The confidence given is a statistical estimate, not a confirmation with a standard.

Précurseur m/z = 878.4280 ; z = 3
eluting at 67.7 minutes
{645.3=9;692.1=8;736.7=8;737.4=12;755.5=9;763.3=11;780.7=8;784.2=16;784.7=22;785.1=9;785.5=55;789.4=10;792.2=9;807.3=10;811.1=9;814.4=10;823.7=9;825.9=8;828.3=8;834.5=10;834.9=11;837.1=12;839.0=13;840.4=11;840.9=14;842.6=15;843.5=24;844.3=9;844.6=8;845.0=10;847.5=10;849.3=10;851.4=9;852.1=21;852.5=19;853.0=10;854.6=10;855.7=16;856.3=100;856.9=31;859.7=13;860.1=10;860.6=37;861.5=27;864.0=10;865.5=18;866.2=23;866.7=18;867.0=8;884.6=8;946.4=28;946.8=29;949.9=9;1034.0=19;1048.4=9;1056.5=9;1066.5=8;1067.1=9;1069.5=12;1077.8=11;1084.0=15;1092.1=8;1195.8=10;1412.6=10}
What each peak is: 946.4 (y8), 949.9 (y15^2 or b15^2), 1048.4 (b17^2), 1092.1 (b18^2), 1412.6 (b11)
Ranking:
1) FFQSPEQQQYEFQPLPTSYLR, good
Mods: none
Molecular formula: C123H173N29O36
Monoisotopic mass: 2632.2598 Da
Intensity explained: 7%
Bond coverage: 4 of 20
Order not shown by the fragments: F1-E11, F12-Q13, P14-T17, Y19-R21

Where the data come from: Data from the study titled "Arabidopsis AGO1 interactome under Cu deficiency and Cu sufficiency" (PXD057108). Source species: Arabidopsis thaliana. Sample conditions: strain: Col-0; material: seedlings; time: 12 days growth; extract: Strep-Tactin affinity purification of TST-AGO1 complexes. Digestion of the proteins employed trypsin. Spectra were recorded on Orbitrap Fusion using CID fragmentation. Fragments were measured at unit resolution, so match them within 0.5 m/z.